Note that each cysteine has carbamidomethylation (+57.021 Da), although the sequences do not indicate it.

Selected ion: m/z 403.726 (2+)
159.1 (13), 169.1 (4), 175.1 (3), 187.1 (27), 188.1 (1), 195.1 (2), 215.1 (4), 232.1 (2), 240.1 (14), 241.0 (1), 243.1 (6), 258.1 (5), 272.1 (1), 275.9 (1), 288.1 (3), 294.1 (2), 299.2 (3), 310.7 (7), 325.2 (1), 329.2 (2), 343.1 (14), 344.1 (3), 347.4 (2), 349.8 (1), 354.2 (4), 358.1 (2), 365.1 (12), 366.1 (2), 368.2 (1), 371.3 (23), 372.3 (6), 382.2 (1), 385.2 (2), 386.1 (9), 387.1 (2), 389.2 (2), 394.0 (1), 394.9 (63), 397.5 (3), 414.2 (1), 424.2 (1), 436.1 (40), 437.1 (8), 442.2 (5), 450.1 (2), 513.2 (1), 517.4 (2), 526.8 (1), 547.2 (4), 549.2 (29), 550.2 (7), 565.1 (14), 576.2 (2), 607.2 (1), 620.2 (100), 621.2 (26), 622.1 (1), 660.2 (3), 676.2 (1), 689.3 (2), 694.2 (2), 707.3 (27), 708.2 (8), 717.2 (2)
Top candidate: VSAIAAM[Oxidation]K, secure
Calculated mass: 805.4368 Da
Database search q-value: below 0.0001
Observed mass: 805.437 Da
Order not shown by the fragments: A6-M7
Assignments:
ion	m/z
y3	365.1
y4	436.1
y5	549.2
y6	620.2
y6++	310.7
y7	707.3
b2	187.1
b3	258.1
b5	442.2
b7	660.2
b2-H2O	169.1
b3-H2O	240.1
a2	159.1
a4	343.1
prec-H2O++	394.9
y3 isotope	366.1
y4 isotope	437.1
y5 isotope	550.2
y6 isotope	621.2
y7 isotope	708.2

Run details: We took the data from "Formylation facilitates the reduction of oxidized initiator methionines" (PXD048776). The biological source of the sample is Escherichia coli. Experimental condition: method: C18 nanoLC, Orbitrap Fusion Lumos, positive mode, DDA CID. Digestion protease: trypsin. Fragmented by CID. Fragment m/z values are accurate only to about 0.5.